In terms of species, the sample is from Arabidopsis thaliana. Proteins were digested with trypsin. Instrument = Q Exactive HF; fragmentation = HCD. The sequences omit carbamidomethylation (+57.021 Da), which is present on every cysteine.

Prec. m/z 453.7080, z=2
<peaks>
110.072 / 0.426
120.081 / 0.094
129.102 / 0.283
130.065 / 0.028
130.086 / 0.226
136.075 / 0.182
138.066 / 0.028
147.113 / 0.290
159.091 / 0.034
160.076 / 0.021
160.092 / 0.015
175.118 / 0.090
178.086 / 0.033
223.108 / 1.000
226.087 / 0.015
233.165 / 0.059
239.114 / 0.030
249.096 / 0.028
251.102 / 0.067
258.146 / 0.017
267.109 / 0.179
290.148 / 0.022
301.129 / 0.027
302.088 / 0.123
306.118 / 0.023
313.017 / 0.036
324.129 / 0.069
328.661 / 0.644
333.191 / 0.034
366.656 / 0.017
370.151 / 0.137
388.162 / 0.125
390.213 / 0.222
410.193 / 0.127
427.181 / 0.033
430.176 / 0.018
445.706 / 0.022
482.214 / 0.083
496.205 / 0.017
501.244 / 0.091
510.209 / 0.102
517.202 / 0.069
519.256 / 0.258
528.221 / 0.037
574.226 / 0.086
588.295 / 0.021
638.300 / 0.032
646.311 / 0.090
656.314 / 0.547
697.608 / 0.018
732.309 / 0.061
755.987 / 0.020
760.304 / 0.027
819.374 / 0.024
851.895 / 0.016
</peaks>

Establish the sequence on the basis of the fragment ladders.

Given a precursor m/z of 453.7080 and a charge of 2+, the neutral mass equals 905.401 Da.

y ladder, starting at 19.018 for water plus a proton, read from the C-terminus:
y1 147.113: +128.095 = K
y2 333.191: +186.078 = W
y3 390.213: +57.022 = G
y4 519.256: +129.043 = E
y5 656.314: +137.058 = H
y6 819.374: +163.060 = Y
Between the last y ion and the whole peptide (MH+): 87.03 = S

b series | from N-terminus | start H+ (1.007):
b2 251.102: +250.095 = a mass that would fit S + Y
b3 388.162: +137.060 = H
b4 517.202: +129.040 = E
b5 574.226: +57.024 = G
b6 760.304: +186.078 = W
Delta mass, final b ion to full peptide (MH+ minus water): 128.09 = K

So the match is SYHEGWK, and its mass works out to 905.403 Da.

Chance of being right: 99%
Identified fragments: 110.072 immonium H | 129.102 y1-H2O | 130.086 y1-NH3 | 136.075 immonium Y | 147.113 y1 | 159.091 immonium W | 223.108 a2 | 239.114 internal-HE-CO | 249.096 internal-HE-H2O | 251.102 b2 | 267.109 internal-HE | 301.129 internal-YH | 306.118 internal-HEG-H2O | 324.129 internal-HEG | 328.661 y5++ | 333.191 y2 | 370.151 b3-H2O | 388.162 b3 | 390.213 y3 | 410.193 y6++ | 501.244 y4-H2O | 510.209 internal-HEGW | 517.202 b4 | 519.256 y4 | 574.226 b5 | 638.300 y5-H2O | 656.314 y5 | 732.309 a6 | 760.304 b6 | 819.374 y6